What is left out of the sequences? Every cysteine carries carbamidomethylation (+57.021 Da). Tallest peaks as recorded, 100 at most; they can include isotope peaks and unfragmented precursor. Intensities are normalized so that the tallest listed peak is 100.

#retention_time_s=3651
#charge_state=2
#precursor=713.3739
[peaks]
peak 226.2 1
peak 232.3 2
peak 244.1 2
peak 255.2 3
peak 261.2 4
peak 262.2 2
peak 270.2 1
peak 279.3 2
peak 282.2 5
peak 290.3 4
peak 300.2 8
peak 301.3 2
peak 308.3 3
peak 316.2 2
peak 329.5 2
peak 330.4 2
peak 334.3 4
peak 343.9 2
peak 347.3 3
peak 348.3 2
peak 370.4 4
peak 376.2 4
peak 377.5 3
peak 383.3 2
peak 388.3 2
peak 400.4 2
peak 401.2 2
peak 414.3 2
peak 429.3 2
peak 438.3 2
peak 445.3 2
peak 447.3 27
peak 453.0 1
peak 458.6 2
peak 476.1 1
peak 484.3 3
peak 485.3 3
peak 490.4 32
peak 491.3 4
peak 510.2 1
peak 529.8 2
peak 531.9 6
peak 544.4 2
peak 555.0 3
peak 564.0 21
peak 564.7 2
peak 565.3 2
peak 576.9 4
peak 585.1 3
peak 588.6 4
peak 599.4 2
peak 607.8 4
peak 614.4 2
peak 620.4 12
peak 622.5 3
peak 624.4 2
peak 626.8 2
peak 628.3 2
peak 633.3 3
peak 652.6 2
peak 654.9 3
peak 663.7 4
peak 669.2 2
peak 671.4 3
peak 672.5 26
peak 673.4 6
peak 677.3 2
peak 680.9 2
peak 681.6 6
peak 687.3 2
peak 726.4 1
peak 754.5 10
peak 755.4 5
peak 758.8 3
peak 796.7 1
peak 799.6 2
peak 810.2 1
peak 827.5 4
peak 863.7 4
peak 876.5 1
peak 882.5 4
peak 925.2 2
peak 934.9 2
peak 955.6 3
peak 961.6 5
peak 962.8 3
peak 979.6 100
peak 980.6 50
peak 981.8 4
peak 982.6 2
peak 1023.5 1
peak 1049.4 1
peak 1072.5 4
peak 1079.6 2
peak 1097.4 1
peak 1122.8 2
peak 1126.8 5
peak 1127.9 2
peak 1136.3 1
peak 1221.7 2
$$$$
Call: SVLM(+15.99)PPIPLDGDR (confidence 0.99)
Modifications: oxidation on M4
Molecular formula: C62H104N16O20S
Monoisotopic mass: 1424.7334 Da
Share of listed intensity explained: 63%
Bond coverage: 7 of 12
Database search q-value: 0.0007
Species: Sus scrofa
Order taken from the database: S1-V2, P6-I7, P8-D10, D12-R13
Peak labels:
282.2 → b3-18
290.3 → y2
300.2 → b3
347.3 → y3
429.3 → b4-18
447.3 → b4
490.4 → y9^2
564.0 → y10^2
620.4 → y11^2
672.5 → y6
673.4 → y6 isotope
754.5 → b7
755.4 → b7 isotope
882.5 → y8
961.6 → y9-18
979.6 → y9
980.6 → y9 isotope
1126.8 → y10
1127.9 → y10 isotope

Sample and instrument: Organism: Sus scrofa domesticus. The sample: strain: Pietrain; material: epididymal spermatozoa; health: mature fertile; fraction: gel band 19; extract: SDS extraction, SDS-PAGE in-gel tryptic digest. Cleaved with trypsin. Data were collected with CID fragmentation on LTQ Orbitrap Velos. The fragment scans are low resolution (about ±0.5 m/z).